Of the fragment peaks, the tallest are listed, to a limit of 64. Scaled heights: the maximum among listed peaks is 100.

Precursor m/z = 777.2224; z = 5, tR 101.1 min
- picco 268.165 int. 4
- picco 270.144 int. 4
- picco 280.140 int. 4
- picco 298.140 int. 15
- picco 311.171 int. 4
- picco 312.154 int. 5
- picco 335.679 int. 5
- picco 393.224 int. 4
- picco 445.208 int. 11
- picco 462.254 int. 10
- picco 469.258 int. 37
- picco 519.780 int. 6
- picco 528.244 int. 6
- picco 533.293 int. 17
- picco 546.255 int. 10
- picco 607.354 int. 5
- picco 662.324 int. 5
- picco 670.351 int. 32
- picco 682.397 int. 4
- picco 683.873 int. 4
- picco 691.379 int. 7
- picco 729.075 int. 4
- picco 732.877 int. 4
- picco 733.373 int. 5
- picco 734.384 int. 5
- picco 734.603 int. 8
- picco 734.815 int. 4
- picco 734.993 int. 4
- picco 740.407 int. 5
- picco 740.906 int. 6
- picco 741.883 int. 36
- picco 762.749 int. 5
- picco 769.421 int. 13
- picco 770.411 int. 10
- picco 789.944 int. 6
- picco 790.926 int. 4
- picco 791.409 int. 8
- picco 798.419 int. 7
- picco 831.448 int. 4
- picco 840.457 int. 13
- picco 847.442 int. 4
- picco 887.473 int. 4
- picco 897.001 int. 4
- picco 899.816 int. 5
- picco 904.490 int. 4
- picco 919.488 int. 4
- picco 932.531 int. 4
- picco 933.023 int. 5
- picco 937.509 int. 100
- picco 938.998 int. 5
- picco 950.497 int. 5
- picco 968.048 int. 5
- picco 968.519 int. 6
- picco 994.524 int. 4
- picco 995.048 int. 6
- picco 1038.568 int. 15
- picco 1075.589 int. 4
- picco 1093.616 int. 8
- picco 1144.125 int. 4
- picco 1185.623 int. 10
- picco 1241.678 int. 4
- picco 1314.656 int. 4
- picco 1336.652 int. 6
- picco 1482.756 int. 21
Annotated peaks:
- 462.254: y(4)
- 533.293: y(5)
- 670.351: y(6)
- 335.679: y(6)^2
- 769.421: y(7)
- 840.457: y(8)
- 937.509: y(9)
- 469.258: y(9)^2
- 1038.568: y(10)
- 519.780: y(10)^2
- 1185.623: y(11)
- 1314.656: y(12)
- 1482.756: y(14)
- 741.883: y(14)^2
- 798.419: y(15)^2
- 994.524: y(19)^2
- 904.490: y(25)^3
- 312.154: b(3)
- 791.409: b(13)^2
- 1075.589: b(19)^2
- 1144.125: b(20)^2
- 899.816: b(24)^3
- 919.488: y(9)-H2O
- 732.877: y(14)-H2O^2
- 733.373: y(14)-NH3^2
- 938.998: b(16)-H2O^2
- 268.165: PAV internal
- 270.144: TPA internal
- 280.140: AAH internal
- 298.140: PAE internal
- 311.171: PVN internal
- 393.224: LAAH internal
- 445.208: PAEF internal
- 546.255: PAEFT internal
Call: VDPVNFK[+58.0055]LLSHC[+57.0215]LLVTLAAHLPAEFTPAVHASLDK, outside chance
Neutral mass: 3881.076 Da

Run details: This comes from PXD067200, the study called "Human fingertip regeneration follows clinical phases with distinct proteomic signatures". The sample analysed here came from Homo sapiens. Recorded for this sample: material: wound fluid; clinical group: fingertip amputation wound; treatment: silicone finger cap. The protein sample was treated with trypsin for digestion. For these measurements the instrument was Q Exactive HF.